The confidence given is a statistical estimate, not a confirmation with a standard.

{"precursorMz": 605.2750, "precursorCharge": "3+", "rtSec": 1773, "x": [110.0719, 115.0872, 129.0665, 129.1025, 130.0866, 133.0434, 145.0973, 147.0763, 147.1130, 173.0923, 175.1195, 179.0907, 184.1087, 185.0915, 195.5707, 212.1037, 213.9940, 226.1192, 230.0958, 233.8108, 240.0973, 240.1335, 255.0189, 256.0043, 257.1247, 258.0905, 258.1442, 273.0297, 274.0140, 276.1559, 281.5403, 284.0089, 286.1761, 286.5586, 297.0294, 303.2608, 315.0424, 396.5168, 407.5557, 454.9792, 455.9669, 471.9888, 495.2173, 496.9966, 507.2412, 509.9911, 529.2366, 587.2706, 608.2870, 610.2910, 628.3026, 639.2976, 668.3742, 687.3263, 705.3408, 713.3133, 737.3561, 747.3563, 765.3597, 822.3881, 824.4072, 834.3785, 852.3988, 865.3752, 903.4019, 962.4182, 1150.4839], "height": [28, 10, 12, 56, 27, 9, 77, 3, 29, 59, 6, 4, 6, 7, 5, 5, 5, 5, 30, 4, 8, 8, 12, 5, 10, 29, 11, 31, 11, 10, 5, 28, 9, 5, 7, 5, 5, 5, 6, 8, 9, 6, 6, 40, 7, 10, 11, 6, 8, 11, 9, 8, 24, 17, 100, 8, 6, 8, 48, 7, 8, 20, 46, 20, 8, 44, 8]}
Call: EQDRVHSPC[Carbamidomethyl]PTSGSEK - 99%
Modified residues: carbamidomethylation on C9
Monoisotopic mass: 1812.8061 Da
Precursor mass error: -1.6 ppm
Matched intensity: 59%
Source protein: RNA-binding region-containing protein 3 (RNPC3, Q96LT9)
Protein positions: 102-117
Species: Homo sapiens
Observed mass: 1812.803 Da
Residues whose order the peaks leave open: E1-R4, S12-S14
Annotation:
705.3408,y7+
173.0923,y3-H2O++
129.1025,y1-H2O+
765.3597,b6+
852.3988,b7+
962.4182,y9+
230.0958,internal PC[Carbamidomethyl]-CO
147.1130,y1+
258.0905,internal PC[Carbamidomethyl]
110.0719,H immonium
130.0866,y1-NH3+
834.3785,b7-H2O+
865.3752,y8+
687.3263,y7-H2O+
610.2910,b5-H2O+
258.1442,y2-H2O+
529.2366,b4+
276.1559,y2+
628.3026,b5+
133.0434,C(cam) immonium
240.0973,b2-H2O+
608.2870,y6+
747.3563,b6-H2O+
507.2412,y5+
185.0915,internal SP

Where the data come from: The sample derives from Homo sapiens. Sample details: strain: HEK293T; material: cells; method: Q Exactive, data-dependent MS/MS. Digestion protease: trypsin. For these spectra the fragmentation method was HCD.